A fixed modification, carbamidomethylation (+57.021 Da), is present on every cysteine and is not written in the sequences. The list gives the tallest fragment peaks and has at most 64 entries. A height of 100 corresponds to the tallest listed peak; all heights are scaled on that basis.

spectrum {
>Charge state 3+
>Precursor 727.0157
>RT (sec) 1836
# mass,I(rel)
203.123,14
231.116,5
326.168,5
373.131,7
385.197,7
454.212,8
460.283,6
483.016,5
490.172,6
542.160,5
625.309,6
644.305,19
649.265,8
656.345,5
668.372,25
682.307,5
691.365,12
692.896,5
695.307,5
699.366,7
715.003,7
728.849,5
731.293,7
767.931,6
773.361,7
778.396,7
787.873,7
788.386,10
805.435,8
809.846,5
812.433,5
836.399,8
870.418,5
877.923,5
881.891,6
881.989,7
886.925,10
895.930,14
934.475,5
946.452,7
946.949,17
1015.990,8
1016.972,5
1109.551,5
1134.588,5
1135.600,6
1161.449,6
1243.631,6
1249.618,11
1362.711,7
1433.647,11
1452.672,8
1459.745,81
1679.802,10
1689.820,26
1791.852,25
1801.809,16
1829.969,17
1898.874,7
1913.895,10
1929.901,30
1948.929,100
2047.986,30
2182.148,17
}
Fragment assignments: 203.123: a2; 231.116: b2; 460.283: y4; 625.309: y11²⁺; 668.372: y6; 805.435: y7; 836.399: y15-H2O²⁺; 886.925: y16-H2O²⁺; 895.930: y16²⁺; 934.475: y8; 946.452: y17²⁺; 1015.990: y19-NH3²⁺; 1016.972: b19²⁺; 1134.588: y10; 1135.600: y10 isotope; 1249.618: y11; 1362.711: y12; 1459.745: y13; 1689.820: y15; 1948.929: y18; 2047.986: y19
Peptide: MVGTTDDPIDSLEHHAEIAK, 99%
Elemental formula: C92H147N25O34S; Precursor error: -0.5 ppm; Protein: Uronate isomerase (uxaC, Q8XAI7); Location: 153-172; Neutral mass: 2178.025 Da

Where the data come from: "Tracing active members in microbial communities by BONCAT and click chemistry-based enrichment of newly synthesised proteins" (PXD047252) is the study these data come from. Organisms in this study: Saccharomyces cerevisiae and Escherichia coli str. K-12 substr. W3110. Conditions of this sample: extract: newly synthesised protein eluate (amino acid-blocked streptavidin beads). Digested with trypsin. The instrument was Bruker Daltonics timsTOF series.